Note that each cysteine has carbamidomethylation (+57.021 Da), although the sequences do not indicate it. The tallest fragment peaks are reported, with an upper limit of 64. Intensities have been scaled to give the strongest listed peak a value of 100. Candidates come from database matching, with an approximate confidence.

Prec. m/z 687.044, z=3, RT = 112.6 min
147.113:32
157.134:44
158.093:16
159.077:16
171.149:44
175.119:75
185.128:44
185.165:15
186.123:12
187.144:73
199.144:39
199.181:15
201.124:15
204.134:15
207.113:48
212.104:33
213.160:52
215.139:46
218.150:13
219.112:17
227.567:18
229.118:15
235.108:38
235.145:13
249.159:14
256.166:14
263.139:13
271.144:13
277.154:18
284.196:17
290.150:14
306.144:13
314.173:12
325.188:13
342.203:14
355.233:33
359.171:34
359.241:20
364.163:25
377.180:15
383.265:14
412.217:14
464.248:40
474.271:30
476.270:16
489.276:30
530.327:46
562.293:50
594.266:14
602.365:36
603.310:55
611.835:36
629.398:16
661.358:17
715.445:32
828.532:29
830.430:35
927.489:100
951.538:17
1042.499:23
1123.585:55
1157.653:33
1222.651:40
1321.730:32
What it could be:
1. GTGTLVVYLLDPNIEDAIR (highly likely)
Molecular formula: C92H151N23O30
Monoisotopic mass: 2058.0997 Da
Bond coverage: 8 of 18
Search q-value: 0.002
Source protein: Type III secretion protein LcrD/AscV (MXAN_2463, Q1D9J0)
Residues: 602-620
Observed mass: 2058.110 Da
Marked peaks: 158.093 y1-NH3; 159.077 b2; 175.119 y1; 325.188 int. PNI; 342.203 int. LLD; 359.241 y3; 412.217 b5-H2O; 464.248 y8^2; 474.271 y4; 603.310 y5; 830.430 y7; 927.489 y8; 1042.499 y9
Further peaks fit a co-eluting peptide: FSFAALVVVGDGAGHVGVGLGK, 3+, precursor 686.38. Ions: 147.113 y1; 204.134 y2; 235.108 b2; 530.327 y6; 629.398 y7; 951.538 y11; 1123.585 y13; 1222.651 y14; 1321.730 y15

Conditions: This one is from Myxococcus xanthus DK 1622. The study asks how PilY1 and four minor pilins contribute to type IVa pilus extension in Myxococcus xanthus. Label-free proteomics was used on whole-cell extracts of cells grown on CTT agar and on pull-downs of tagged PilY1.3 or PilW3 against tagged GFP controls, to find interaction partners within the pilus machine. Sample details: strain: DK1622 derivative. The peptides result from digestion with trypsin. Acquisition instrument: Q Exactive.